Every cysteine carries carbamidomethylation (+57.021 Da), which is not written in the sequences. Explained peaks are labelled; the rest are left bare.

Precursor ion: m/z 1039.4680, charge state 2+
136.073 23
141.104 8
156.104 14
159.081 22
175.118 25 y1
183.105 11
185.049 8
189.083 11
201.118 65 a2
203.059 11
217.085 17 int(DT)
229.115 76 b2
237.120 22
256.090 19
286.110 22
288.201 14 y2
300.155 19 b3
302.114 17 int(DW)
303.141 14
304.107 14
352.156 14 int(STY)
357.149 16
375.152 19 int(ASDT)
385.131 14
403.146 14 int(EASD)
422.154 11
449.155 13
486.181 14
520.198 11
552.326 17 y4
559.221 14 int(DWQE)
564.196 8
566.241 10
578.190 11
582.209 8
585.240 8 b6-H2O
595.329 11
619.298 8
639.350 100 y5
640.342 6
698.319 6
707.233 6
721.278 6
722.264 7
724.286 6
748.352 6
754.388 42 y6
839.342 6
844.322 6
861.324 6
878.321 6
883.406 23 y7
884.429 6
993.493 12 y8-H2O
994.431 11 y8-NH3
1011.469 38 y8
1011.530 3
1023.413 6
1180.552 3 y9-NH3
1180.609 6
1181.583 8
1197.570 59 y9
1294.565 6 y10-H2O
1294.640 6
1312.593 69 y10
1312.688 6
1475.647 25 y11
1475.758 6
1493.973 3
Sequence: VEASDTYDWQEDSTYIR (0.99)
Modifications: none | Molecular formula: C90H128N22O35 | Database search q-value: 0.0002

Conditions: Phosphopeptide enrichment by HAMMOC (hydroxy acid-modified metal oxide chromatography) followed by LC-MS/MS; some runs analyse a precipitate fraction. Protease used: trypsin.